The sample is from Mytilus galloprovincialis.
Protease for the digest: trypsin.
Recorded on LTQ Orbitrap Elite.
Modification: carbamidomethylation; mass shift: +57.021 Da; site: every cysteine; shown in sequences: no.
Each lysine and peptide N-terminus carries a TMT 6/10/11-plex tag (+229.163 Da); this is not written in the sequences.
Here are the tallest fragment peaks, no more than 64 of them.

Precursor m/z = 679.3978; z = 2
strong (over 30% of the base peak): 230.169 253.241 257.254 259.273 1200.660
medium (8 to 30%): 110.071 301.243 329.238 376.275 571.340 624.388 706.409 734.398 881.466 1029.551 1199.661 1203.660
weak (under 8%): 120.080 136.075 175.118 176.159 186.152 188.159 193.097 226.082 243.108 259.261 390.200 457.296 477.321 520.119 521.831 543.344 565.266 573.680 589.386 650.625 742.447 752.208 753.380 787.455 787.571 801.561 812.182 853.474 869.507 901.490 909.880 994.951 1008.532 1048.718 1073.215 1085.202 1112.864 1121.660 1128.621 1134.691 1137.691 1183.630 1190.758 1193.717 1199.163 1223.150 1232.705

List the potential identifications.
VQNYFTK (0.99)

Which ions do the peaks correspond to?
376.28: y1; 477.32: y2; 624.39: y3; 787.46: y4; 901.49: y5; 1029.55: y6; 329.24: b1; 457.30: b2; 571.34: b3; 734.40: b4; 881.47: b5; 301.24: a1; 543.34: a3; 706.41: a4; 853.47: a5; 120.08: Imm-F; 136.08: Imm-Y; 230.17: intact tag

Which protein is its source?
Uncharacterized protein (MGAL_10B018132, A0A8B6GAU2), residues 128 to 134.

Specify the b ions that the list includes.
b1, b2, b3, b4 and b5.

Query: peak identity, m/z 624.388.
Identity of m/z 624.388: y3 - the last 3 residues (FTK), charge 1+.

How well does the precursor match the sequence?
Using the theoretical m/z of 679.3976, one obtains an error of +0.2 ppm.